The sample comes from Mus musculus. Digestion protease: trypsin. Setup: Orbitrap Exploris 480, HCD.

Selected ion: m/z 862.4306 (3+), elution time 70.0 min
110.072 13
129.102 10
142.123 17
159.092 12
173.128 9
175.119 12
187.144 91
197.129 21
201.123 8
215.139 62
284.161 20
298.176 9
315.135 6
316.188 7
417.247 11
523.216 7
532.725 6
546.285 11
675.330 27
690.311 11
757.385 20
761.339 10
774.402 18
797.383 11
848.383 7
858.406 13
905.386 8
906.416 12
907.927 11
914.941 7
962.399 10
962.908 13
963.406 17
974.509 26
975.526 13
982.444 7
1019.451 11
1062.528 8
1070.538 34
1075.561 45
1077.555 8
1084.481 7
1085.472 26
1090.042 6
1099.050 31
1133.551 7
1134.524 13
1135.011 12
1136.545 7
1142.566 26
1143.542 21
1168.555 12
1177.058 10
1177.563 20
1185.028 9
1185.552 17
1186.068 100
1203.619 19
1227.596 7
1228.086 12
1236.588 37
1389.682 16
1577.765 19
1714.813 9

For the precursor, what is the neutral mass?
A neutral mass of 2584.270 Da follows from (m/z − 1.00728) × 3.

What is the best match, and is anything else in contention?
* ITSSGPTINHGMWQTISVEELER 0.99

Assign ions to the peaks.
1186.068 = y21++ | 187.144 = a2 | 215.139 = b2 | 1075.561 = y9 | 1236.588 = y22++ | 1070.538 = y18++ | 1099.050 = y19++ | 675.330 = y5 | 974.509 = y8 | 1142.566 = y20++ | 197.129 = b2-H2O | 757.385 = y6-NH3 | 284.161 = b3-H2O | 1177.563 = y21-NH3++ | 1203.619 = y10 | 1577.765 = y13 | 774.402 = y6 | 1389.682 = y11 | 110.072 = Imm-H | 159.092 = Imm-W | 175.119 = y1 | 1228.086 = y22-NH3++ | 906.416 = y15-NH3++ | 546.285 = y4 | 797.383 = b15-H2O++ | 417.247 = y3 | 1177.058 = y21-H2O++ | 1714.813 = y14 | 173.128 = int(IS-CO) | 201.123 = int(IS) | 1227.596 = y22-H2O++ | 914.941 = y15++ | 1133.551 = y20-H2O++ | 1090.042 = y19-H2O++

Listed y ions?
y1, y3, y4, y5, y6, y8, y9, y10, y11, y13, y14, y15, y18, y19, y20, y21 and y22.